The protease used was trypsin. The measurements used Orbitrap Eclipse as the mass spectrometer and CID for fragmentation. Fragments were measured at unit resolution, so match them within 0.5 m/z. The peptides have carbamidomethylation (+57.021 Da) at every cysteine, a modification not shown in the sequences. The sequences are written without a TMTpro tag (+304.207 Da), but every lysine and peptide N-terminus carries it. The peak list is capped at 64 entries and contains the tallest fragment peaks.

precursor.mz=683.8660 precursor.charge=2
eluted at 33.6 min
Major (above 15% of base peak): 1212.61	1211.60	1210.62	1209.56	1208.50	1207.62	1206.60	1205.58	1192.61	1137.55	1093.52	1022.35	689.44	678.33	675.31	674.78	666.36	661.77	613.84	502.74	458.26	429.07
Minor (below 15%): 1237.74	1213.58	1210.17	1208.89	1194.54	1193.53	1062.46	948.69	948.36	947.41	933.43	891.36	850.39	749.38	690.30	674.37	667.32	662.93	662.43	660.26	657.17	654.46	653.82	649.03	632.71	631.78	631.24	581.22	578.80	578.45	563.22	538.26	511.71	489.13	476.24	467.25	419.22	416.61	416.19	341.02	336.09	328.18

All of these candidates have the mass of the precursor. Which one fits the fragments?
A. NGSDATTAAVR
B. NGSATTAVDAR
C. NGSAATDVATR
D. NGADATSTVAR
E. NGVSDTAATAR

Option A.

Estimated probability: 99%
Assignments: y(4) = 416.19 | y(7) = 689.44 | y(9) = 891.36 | y(10) = 948.36 | b(1) = 419.22 | b(2) = 476.24 | b(3) = 563.22 | b(4) = 678.33 | b(5) = 749.38 | b(6) = 850.39 | b(8) = 1022.35 | b(9) = 1093.52 | b(10) = 1192.61 | y(3)-17 = 328.18 | b(2)-18 = 458.26 | b(4)-18 = 660.26 | b(7)-18 = 933.43 | precursor-18(2+) = 675.31 | y(7) M+1 = 690.30 | b(10) M+1 = 1193.53